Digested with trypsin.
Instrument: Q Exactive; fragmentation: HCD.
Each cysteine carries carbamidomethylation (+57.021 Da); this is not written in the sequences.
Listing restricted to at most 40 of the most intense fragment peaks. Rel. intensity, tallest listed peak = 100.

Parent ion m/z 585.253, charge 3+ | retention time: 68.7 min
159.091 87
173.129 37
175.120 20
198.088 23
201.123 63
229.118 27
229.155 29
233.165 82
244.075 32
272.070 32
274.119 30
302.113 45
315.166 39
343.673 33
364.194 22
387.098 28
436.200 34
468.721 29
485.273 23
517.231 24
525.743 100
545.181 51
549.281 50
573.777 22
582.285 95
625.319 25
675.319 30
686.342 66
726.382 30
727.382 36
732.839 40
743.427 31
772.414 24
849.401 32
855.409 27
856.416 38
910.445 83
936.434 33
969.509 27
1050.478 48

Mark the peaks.
175.120,y1
436.200,y3
549.281,y4
686.342,y5
343.673,y5^2
849.401,y6
936.434,y7
468.721,y7^2
1050.478,y8
525.743,y8^2
582.285,y9^2
675.319,y10^2
732.839,y11^2
517.231,y8-NH3^2
573.777,y9-NH3^2
272.070,b2-H2O
387.098,b3-H2O
274.119,int. DW-CO
302.113,int. DW
315.166,int. LNS
159.091,imm. W

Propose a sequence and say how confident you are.
1. ECDWLNSYHLTCR | 99%

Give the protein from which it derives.
Xaa-Pro aminopeptidase 1 (XPNPEP1, Q1JPJ2), residues 581 to 593.

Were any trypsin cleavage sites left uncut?
Missed cleavages: none.

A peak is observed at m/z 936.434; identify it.
The ion y7 gives the peak at m/z 936.434; it corresponds to the last 7 residues (SYHLTCR), charge 1+.

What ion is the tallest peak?
What appears at m/z 525.743 is y8^2, namely the last 8 residues (NSYHLTCR), charge 2+.